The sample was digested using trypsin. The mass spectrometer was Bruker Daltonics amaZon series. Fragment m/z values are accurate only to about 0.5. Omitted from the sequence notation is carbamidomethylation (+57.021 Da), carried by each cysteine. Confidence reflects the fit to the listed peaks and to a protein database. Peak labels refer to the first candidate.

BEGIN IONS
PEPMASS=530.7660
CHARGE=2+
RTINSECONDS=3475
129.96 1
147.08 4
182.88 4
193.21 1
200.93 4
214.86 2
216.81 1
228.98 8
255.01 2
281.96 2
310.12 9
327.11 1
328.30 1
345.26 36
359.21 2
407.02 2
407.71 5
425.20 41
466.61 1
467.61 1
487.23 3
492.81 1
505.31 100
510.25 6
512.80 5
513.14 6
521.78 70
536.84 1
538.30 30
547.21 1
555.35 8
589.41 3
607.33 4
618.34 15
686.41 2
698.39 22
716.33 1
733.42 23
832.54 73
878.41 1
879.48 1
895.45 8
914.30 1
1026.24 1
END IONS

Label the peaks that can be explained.
  147.08 y1
  310.12 b3-H2O
  345.26 y3
  407.71 y7-H2O++
  425.20 b4-H2O
  487.23 y4-H2O
  505.31 y4
  521.78 p-H2O++
  538.30 b5-H2O
  618.34 y5
  698.39 b6-H2O
  733.42 y6
  832.54 y7

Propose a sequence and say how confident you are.
EVVDLCPTK
Certainty: 0.99
Close rivals: n/a